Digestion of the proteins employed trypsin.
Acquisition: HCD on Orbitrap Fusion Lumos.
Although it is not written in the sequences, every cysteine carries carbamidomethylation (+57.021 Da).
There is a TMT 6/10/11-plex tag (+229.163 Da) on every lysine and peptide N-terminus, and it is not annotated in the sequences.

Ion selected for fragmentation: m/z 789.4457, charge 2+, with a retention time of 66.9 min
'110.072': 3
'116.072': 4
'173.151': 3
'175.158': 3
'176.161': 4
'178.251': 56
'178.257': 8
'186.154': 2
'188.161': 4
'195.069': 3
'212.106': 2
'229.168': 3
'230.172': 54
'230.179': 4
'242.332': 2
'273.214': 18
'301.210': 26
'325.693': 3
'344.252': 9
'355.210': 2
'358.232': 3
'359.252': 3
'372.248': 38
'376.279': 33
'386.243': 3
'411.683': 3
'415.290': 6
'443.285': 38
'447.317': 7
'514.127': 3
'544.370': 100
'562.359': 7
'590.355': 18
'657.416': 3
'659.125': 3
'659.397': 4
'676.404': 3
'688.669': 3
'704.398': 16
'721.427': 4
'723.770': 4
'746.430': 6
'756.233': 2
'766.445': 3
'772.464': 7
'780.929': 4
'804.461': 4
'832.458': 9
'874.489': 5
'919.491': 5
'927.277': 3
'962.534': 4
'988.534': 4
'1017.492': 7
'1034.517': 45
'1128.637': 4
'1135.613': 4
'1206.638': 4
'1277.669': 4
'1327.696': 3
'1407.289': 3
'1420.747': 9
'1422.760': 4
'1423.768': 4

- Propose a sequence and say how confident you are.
  AAAFNQSDPAK
Match probability: 99%
Runners-up: none

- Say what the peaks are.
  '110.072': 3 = n/a
'116.072': 4 = n/a
'173.151': 3 = n/a
'175.158': 3 = n/a
'176.161': 4 = n/a
'178.251': 56 = n/a
'178.257': 8 = n/a
'186.154': 2 = n/a
'188.161': 4 = n/a
'195.069': 3 = n/a
'212.106': 2 = n/a
'229.168': 3 = n/a
'230.172': 54 = cleaved tag
'230.179': 4 = n/a
'242.332': 2 = n/a
'273.214': 18 = a1
'301.210': 26 = b1
'325.693': 3 = n/a
'344.252': 9 = a2
'355.210': 2 = n/a
'358.232': 3 = n/a
'359.252': 3 = y1-17
'372.248': 38 = b2
'376.279': 33 = y1
'386.243': 3 = n/a
'411.683': 3 = n/a
'415.290': 6 = a3
'443.285': 38 = b3
'447.317': 7 = y2
'514.127': 3 = n/a
'544.370': 100 = y3
'562.359': 7 = a4
'590.355': 18 = b4
'657.416': 3 = n/a
'659.125': 3 = n/a
'659.397': 4 = y4
'676.404': 3 = a5
'688.669': 3 = n/a
'704.398': 16 = b5
'721.427': 4 = n/a
'723.770': 4 = n/a
'746.430': 6 = y5
'756.233': 2 = n/a
'766.445': 3 = n/a
'772.464': 7 = n/a
'780.929': 4 = precursor-17(2+)
'804.461': 4 = a6
'832.458': 9 = b6
'874.489': 5 = y6
'919.491': 5 = b7
'927.277': 3 = n/a
'962.534': 4 = n/a
'988.534': 4 = y7
'1017.492': 7 = b8-17
'1034.517': 45 = b8
'1128.637': 4 = n/a
'1135.613': 4 = y8
'1206.638': 4 = y9
'1277.669': 4 = y10
'1327.696': 3 = n/a
'1407.289': 3 = n/a
'1420.747': 9 = n/a
'1422.760': 4 = n/a
'1423.768': 4 = n/a

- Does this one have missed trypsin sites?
  No missed sites.

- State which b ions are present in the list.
  b1, b2, b3, b4, b5, b6, b7 and b8.

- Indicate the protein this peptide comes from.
  Glycosyl transferase family 2 (Dhaf_4180, B8FTU6), residues 183 to 193.

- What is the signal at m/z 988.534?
  The ion y7 accounts for m/z 988.534: the last 7 residues (NQSDPAK), charge 1+.